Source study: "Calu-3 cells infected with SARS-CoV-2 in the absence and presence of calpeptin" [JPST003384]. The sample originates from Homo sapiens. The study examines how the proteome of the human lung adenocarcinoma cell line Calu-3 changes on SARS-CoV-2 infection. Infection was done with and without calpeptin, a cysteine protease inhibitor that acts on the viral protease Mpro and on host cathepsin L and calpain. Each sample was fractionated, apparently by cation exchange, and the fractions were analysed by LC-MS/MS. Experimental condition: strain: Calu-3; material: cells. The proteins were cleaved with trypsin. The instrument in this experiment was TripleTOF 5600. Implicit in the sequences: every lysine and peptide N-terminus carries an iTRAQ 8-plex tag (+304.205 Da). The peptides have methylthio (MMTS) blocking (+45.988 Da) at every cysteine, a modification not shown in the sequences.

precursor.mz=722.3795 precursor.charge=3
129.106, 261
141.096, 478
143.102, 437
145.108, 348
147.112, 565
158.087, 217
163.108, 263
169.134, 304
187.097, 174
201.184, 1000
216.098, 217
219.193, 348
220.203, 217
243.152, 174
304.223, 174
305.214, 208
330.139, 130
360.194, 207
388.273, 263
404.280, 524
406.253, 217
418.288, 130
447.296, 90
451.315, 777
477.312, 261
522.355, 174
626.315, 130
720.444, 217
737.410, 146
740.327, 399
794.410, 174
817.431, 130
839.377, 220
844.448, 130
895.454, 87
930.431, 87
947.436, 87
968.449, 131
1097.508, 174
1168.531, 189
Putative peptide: TACNVEEAFINTAK
Chance of being right: 0.99
Also possible: -
Modifications: only the fixed ones
Formula: C79[13C]14H153N23[15N]2O29S2
Monoisotopic mass: 2164.1118 Da
Precursor error: +2.3 ppm
Explained intensity: 22%
Cleavages seen: 7 of 13
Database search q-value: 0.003
Protein: Ras-related protein Rab-2B (RAB2B, Q8WUD1)
Protein's organism: Homo sapiens
Order not fixed by the main ion series: A2-N4, V5-E6, F9-T12
Labelled peaks: 451.315 y1; 740.327 b4; 406.253 b1; 305.214 intact tag; 1168.531 b8; 522.355 y2; 1097.508 b7; 968.449 b6